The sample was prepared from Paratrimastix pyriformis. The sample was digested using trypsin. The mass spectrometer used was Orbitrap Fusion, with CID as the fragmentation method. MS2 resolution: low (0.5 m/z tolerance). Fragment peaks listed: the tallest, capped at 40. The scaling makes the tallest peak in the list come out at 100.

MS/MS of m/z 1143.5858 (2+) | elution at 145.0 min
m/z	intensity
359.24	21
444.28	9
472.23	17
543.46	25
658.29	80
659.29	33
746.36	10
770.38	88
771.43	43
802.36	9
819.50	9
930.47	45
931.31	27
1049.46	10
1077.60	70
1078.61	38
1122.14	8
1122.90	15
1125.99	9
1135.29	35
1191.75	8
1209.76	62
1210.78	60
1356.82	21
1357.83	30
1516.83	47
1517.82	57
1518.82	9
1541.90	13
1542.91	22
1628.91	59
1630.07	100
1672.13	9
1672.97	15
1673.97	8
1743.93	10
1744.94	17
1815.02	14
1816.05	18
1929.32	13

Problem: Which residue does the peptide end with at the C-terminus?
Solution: R (arginine).

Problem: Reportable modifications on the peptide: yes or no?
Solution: Yes - a TMT 6/10/11-plex tag on the N-terminus.

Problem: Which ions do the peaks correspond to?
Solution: b1 (359.24); a2 (444.28); b2 (472.23); b3 (543.46); b4 (658.29); b4 iso1 (659.29); y6 (770.38); y6 iso1 (771.43); b6 (802.36); b7 (930.47); b7 iso1 (931.31); a8 (1049.46); b8 (1077.60); b8 iso1 (1078.61); y10-18 (1191.75); y10 (1209.76); y11 (1356.82); b12 (1516.83); y13 (1541.90); y14 (1628.91); y15 (1743.93); y16 (1815.02); y16 iso1 (1816.05)

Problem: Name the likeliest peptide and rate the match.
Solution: (tmt)-EIADSGQFPNLDYATIFR (prob. 0.99)